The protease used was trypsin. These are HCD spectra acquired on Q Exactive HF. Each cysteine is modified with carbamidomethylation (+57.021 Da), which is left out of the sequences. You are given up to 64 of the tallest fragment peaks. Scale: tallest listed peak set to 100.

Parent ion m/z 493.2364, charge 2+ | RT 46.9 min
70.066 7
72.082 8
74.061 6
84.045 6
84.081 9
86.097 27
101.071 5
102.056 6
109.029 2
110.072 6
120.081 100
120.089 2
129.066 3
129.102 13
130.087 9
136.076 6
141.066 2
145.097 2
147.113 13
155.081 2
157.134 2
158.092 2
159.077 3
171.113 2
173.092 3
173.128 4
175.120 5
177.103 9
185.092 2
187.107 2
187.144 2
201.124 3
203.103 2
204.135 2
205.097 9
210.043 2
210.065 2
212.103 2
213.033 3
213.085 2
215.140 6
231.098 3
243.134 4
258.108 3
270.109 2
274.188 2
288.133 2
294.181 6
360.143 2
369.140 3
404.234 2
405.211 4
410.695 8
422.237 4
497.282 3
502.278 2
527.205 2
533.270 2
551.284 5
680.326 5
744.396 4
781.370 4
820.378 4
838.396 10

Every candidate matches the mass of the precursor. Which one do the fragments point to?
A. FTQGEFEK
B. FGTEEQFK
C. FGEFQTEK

FGTEEQFK, labeled B.

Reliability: 99%
Explained peaks:
m/z 74.061: immonium T
m/z 84.045: immonium E-H2O
m/z 84.081: immonium K-NH3
m/z 101.071: immonium Q
m/z 102.056: immonium E
m/z 120.081: immonium F
m/z 129.102: y1-H2O
m/z 130.087: y1-NH3
m/z 141.066: internal-GT-H2O
m/z 147.113: y1
m/z 159.077: internal-GT
m/z 177.103: a2
m/z 203.103: internal-TE-CO
m/z 205.097: b2
m/z 213.085: internal-TE-H2O
m/z 231.098: internal-TE
m/z 258.108: internal-EQ
m/z 288.133: b3-H2O
m/z 294.181: y2
m/z 360.143: internal-TEE
m/z 405.211: y3-NH3
m/z 410.695: y7-H2O++
m/z 422.237: y3
m/z 533.270: y4-H2O
m/z 551.284: y4
m/z 680.326: y5
m/z 781.370: y6
m/z 820.378: y7-H2O
m/z 838.396: y7